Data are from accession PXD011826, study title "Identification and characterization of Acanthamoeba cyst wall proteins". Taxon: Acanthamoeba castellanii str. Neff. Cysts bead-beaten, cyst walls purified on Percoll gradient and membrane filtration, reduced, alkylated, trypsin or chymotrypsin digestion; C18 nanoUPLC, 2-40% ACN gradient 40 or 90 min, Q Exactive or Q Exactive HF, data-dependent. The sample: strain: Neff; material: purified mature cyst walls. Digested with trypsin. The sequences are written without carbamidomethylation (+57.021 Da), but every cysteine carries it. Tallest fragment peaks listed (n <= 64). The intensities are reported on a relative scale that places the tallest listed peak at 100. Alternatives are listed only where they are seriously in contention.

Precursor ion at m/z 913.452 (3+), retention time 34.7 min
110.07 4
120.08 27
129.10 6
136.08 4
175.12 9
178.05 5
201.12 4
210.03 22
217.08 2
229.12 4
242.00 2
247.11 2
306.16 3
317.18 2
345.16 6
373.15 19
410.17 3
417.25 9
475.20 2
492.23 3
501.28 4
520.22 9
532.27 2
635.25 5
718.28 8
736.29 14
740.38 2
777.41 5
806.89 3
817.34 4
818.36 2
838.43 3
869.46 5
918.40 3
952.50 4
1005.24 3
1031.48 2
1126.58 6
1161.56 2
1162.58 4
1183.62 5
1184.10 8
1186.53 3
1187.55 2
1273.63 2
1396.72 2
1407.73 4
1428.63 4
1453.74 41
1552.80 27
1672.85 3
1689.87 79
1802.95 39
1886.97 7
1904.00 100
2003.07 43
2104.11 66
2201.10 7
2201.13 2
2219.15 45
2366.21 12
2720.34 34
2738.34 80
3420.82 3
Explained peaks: y1 +R at 175.12, y3 +IE at 417.25, y4 +D at 532.27, y10 at 1126.58, y12 +NR at 1396.72, y13 +G at 1453.74, y14 +V at 1552.80, y15 +H at 1689.87, y16 +L at 1802.95, y17 +T at 1904.00, y17^2 at 952.50, y18 +V at 2003.07, y19 +T at 2104.11, y20 +D at 2219.15, y21 +F at 2366.21, y21^2 at 1183.62, y22^3 +F at 838.43, b3 +[Gln->pyro-Glu]-QNF at 373.15, b4 +F at 520.22, b5 +D at 635.25, b6 +T at 736.29, b14^2 at 806.89, b21^2 at 1161.56, y15-NH3 at 1672.85, y17-NH3 at 1886.97, y20-H2O at 2201.13, b6-H2O at 718.28, b7-H2O at 817.34, b8-H2O at 918.40, b9-H2O at 1031.48, b23-H2O^2 at 1273.63, a3 at 345.16, a4 at 492.23, precursor at 2738.34, int(TV) at 201.12, int(DT) at 217.08, int(DI) at 229.12, int(FFD) at 410.17, Imm-H at 110.07, Imm-F at 120.08
Best candidate: [Gln->pyro-Glu]-QNFFDTVTLHVGNRPGPLTEDIER (high)
Chemical formula: C121H184N34O39
Share of listed intensity explained: 84%
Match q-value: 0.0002
Taxon: Acanthamoeba castellanii
Precursor neutral mass: 2737.334 Da